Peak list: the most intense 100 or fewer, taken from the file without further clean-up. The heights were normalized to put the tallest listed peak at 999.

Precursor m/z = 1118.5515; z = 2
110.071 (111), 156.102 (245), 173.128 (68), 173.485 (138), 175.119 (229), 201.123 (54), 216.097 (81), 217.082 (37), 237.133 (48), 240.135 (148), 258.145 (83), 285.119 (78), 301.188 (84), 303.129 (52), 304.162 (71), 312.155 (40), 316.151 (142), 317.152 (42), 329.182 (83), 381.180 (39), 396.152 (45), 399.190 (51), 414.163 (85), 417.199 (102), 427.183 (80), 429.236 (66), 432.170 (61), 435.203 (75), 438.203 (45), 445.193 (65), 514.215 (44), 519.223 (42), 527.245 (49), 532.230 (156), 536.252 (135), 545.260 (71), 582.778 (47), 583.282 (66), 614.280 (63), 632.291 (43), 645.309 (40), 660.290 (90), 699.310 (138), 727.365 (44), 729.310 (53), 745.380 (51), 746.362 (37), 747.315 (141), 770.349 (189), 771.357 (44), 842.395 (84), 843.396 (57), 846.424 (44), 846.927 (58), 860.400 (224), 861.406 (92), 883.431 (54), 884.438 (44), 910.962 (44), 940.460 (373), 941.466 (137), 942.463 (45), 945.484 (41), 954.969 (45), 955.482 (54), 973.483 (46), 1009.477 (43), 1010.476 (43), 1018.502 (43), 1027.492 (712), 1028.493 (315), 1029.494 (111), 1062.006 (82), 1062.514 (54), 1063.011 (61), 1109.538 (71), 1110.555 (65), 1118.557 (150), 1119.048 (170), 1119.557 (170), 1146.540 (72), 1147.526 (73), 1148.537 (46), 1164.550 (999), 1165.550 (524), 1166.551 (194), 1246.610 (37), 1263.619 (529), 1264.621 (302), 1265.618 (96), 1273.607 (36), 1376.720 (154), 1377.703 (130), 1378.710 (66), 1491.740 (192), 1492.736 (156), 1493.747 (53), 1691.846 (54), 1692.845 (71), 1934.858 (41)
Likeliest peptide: ISGASEK(lac)DIVHSGLAYTMER [0.90]
Modified residues: lactylation on K7
Calculated mass: 2235.0841 Da
Intensity explained: 82%
Organism: Mus musculus
Observed mass: 2235.088 Da
Residues whose order the peaks leave open: none
Peaks accounted for: 175.119: y1 | 304.162: y2 | 435.203: y3 | 536.252: y4 | 699.310: y5 | 770.349: y6 | 883.431: y7 | 940.460: y8 | 1027.492: y9 | 1164.550: y10 | 582.778: y10 2+ | 1263.619: y11 | 1376.720: y12 | 1491.740: y13 | 746.362: y13 2+ | 1691.846: y14 | 846.424: y14 2+ | 910.962: y15 2+ | 1018.502: y18 2+ | 1062.006: y19 2+ | 201.123: b2 | 258.145: b3 | 329.182: b4 | 545.260: b6 | 745.380: b7 | 860.400: b8 | 973.483: b9 | 417.199: y3-H2O | 519.223: y4-NH3 | 1009.477: y9-H2O | 1146.540: y10-H2O | 1147.526: y10-NH3 | 1246.610: y11-NH3 | 240.135: b3-H2O | 527.245: b6-H2O | 727.365: b7-H2O | 842.395: b8-H2O | 955.482: b9-H2O | 173.128: a2 | 301.188: a4 | 1109.538: parent-H2O 2+ | 1118.557: parent 2+ | 216.097: int SGA | 217.082: int SE | 237.133: int VH | 303.129: int SGAS | 316.151: int K(lac)D | 427.183: int EK(lac)D-H2O | 429.236: int K(lac)DI | 445.193: int EK(lac)D | 532.230: int SEK(lac)D | 110.071: immonium H | 317.152: int K(lac)D 13C | 583.282: y10 2+ 13C | 771.357: y6 13C | 843.396: b8-H2O 13C | 846.927: y14 2+ 13C | 861.406: b8 13C | 884.438: y7 13C | 941.466: y8 13C | 942.463: y8 13C2 | 1010.476: y9-H2O 13C | 1028.493: y9 13C | 1029.494: y9 13C2 | 1062.514: y19 2+ 13C | 1063.011: y19 2+ 13C2 | 1148.537: y10-NH3 13C | 1165.550: y10 13C | 1166.551: y10 13C2 | 1264.621: y11 13C | 1265.618: y11 13C2 | 1492.736: y13 13C | 1493.747: y13 13C2 | 1692.845: y14 13C

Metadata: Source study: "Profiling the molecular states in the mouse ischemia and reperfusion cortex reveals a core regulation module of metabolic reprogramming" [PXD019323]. Source species: Mus musculus. The study examines how lactate accumulating during the ischemia stage of ischemic stroke affects brain injury through protein lysine lactylation. Label-free proteome and lactylproteome profiling compared mouse ischemic cortex from sham mice, mice after 6 h ischemia, and mice after 1.5 h ischemia plus 24 h reperfusion, with three replicates per group. The protease used was trypsin. Fragmentation was carried out by HCD, with Q Exactive Plus as the instrument.